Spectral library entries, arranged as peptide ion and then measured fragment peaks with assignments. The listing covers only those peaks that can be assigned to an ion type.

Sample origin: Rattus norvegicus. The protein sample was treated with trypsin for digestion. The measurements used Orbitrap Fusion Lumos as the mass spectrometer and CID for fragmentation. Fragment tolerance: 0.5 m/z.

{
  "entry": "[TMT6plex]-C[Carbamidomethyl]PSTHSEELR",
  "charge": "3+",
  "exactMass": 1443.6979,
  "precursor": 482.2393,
  "peak_mz": [175.15, 288.20, 376.76, 385.81, 390.18, 397.61, 406.69, 417.20, 436.34, 450.32, 476.31, 514.72, 546.27, 570.36, 574.26, 579.35, 633.30, 634.25, 657.28, 675.33, 676.26, 770.30],
  "intensity": [4, 37, 8, 20, 6, 9, 12, 3, 6, 14, 100, 6, 11, 17, 5, 55, 43, 8, 7, 23, 5, 5],
  "ion": ["y1", "y2", "y6-H2O++", "y6++", "b1", "b5-H2O++", "b5++", "y3", "y7++", "b6++", "parent-H2O+++", "b7++", "y4", "b8-H2O++", "b3", "b8++", "y5", "y5 isotope", "b4-H2O", "b4", "b4 isotope", "y6"]
}
Conf.: secure

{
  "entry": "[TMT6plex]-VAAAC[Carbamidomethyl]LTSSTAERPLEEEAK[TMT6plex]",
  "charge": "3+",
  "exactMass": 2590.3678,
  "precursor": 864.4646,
  "peak_mz": [329.17, 400.28, 447.27, 471.34, 542.33, 558.33, 576.33, 601.00, 702.40, 705.38, 774.60, 815.45, 838.62, 858.69, 889.09, 944.15, 1008.73, 1025.76, 1044.57, 1045.59, 1061.30, 1072.99, 1096.86, 1108.82, 1132.45, 1391.72],
  "intensity": [11, 12, 12, 10, 9, 10, 8, 21, 9, 16, 19, 9, 10, 7, 15, 22, 13, 27, 34, 12, 29, 16, 34, 11, 100, 9],
  "ion": ["b1", "b2", "y2", "b3", "b4", "y3-H2O", "y3", "y8++", "b5", "y4", "b13++", "b6", "y13++", "parent-H2O+++", "y14++", "b16++", "b17++", "y16++", "y7", "y7 isotope", "y17++", "b18++", "y18++", "b19++", "y19++", "b12"]
}
Conf.: secure